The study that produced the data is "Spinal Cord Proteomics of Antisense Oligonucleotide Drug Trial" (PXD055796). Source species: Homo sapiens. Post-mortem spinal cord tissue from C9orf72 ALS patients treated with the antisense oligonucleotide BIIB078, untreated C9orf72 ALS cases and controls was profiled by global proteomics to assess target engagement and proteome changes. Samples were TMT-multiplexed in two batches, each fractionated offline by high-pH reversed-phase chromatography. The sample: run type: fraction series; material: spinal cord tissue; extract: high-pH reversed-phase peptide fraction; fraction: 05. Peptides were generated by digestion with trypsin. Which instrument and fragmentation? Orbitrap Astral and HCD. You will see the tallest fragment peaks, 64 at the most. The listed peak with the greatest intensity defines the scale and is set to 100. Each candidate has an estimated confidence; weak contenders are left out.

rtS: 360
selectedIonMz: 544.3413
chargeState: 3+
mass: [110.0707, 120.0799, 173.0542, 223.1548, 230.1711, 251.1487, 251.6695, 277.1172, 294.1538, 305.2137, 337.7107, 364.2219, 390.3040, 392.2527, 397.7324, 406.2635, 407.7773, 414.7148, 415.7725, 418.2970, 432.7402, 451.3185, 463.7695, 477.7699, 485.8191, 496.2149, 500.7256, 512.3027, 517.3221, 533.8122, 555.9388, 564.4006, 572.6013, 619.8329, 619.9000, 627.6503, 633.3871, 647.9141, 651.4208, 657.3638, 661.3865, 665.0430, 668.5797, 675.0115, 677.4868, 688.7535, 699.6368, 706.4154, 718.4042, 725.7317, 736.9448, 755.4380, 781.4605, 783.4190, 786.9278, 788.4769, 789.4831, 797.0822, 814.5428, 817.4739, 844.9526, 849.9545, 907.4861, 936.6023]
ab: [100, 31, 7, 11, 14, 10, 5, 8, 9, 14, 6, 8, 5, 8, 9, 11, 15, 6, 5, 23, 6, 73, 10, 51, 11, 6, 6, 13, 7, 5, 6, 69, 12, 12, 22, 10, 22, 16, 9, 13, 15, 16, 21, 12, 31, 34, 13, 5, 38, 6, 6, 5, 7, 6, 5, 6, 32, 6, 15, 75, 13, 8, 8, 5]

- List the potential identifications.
  [TMTpro]-LQDGVHIIK[TMTpro]
Confidence: 99%

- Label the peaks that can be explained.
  {"110.07": "Imm-H", "173.05": "int. DG", "223.15": "int. HI-CO", "251.15": "int. HI", "294.15": "int. GVH", "305.21": "tag ion", "390.30": "a1", "407.78": "y4++", "418.30": "b1", "451.32": "y1", "477.77": "b6++", "485.82": "y6++", "564.40": "y2", "633.39": "a3", "661.39": "b3", "677.49": "y3", "718.40": "b4", "789.48": "a5", "814.54": "y4", "817.47": "b5"}

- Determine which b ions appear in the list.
  b1, b3, b4, b5 and b6.

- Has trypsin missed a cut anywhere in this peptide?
  No missed cleavages.